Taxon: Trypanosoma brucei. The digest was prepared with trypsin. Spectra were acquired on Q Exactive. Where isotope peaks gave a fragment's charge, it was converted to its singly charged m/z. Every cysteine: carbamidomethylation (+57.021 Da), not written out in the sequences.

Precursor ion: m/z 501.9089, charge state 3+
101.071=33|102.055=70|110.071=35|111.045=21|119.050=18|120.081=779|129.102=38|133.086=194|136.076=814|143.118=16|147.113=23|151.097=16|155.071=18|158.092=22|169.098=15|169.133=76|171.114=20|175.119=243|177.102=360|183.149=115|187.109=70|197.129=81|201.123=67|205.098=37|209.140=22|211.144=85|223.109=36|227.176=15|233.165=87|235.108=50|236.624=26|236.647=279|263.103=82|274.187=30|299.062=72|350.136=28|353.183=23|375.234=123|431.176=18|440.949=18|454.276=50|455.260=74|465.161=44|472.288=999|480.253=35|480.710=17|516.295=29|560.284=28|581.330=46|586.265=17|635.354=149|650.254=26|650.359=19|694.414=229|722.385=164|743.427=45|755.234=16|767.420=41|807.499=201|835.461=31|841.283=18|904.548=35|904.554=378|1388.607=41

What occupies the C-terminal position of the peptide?
Residue: arginine (R).

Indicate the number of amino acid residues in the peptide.
The peptide is 13 residues long.

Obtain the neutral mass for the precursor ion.
1502.705 Da, obtained as 3 × (m/z − 1.00728).

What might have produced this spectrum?
GFFDSDLSYPTVR [almost certain]

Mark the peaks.
y4 472.288, imm Y 136.076, imm F 120.081, a2 177.102, y4²⁺ 236.647, y1 175.119, y6 722.385, y5 635.354, y3 375.234, int. FD 263.103, y4-NH3 455.260, int. LS 201.123, y4-H2O 454.276, int. FD-CO 235.108, int. FDSD 465.161, b2 205.098, y7 835.461, y2 274.187, int. FDS 350.136, y6-NH3²⁺ 353.183, y1-NH3 158.092, int. DSDL 431.176